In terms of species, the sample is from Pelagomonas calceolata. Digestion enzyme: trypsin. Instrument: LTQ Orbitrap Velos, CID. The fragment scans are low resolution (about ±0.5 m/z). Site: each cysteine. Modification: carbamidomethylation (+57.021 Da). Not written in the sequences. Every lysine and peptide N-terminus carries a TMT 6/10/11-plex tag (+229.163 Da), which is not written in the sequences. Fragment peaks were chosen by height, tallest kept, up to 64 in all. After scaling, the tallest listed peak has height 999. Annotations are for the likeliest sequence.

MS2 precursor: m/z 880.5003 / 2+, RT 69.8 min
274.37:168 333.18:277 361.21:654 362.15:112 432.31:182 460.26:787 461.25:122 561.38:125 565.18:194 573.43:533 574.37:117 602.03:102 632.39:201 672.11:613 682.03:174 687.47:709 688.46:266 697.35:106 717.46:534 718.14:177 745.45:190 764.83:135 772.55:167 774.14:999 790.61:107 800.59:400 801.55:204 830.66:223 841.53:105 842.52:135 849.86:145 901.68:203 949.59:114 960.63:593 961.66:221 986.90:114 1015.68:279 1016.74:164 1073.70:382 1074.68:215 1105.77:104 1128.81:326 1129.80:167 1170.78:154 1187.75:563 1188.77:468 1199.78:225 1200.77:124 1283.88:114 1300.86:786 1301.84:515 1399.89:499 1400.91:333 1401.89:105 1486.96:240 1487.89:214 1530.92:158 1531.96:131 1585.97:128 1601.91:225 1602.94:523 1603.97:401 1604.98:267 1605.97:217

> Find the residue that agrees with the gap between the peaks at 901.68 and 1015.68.
The peaks are 114.00 apart, matching asparagine (N) with residue mass 114.04.

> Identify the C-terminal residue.
Residue: arginine (R).

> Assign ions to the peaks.
274.37: y2+ | 460.26: y4+ | 561.38: y5+ | 632.39: y6+ | 745.45: y7+ | 960.63: y9+ | 1073.70: y10+ | 1187.75: y11+ | 1300.86: y12+ | 1399.89: y13+ | 361.21: b1+ | 573.43: b3+ | 687.47: b4+ | 800.59: b5+ | 901.68: b6+ | 1015.68: b7+ | 1128.81: b8+ | 1199.78: b9+ | 1486.96: b12+ | 1585.97: b13+ | 841.53: y8-H2O+ | 842.52: y8-NH3+ | 1170.78: y11-NH3+ | 333.18: a1+ | 432.31: a2+ | 772.55: a5+ | 1283.88: b10-NH3+ or y12-NH3+ | 362.15: b1+ iso1 | 461.25: y4+ iso1 | 574.37: b3+ iso1 | 688.46: b4+ iso1 | 801.55: b5+ iso1 | 961.66: y9+ iso1 | 1016.74: b7+ iso1 | 1074.68: y10+ iso1 | 1129.80: b8+ iso1 | 1188.77: y11+ iso1 | 1200.77: b9+ iso1 | 1301.84: y12+ iso1 | 1400.91: y13+ iso1 | 1487.89: b12+ iso1

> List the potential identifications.
MVLNLTNLATGEVR (prob. 99%)

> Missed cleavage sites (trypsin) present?
No missed sites.

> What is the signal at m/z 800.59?
The m/z 800.59 peak is b5+, meaning the first 5 residues (MVLNL), charge 1+.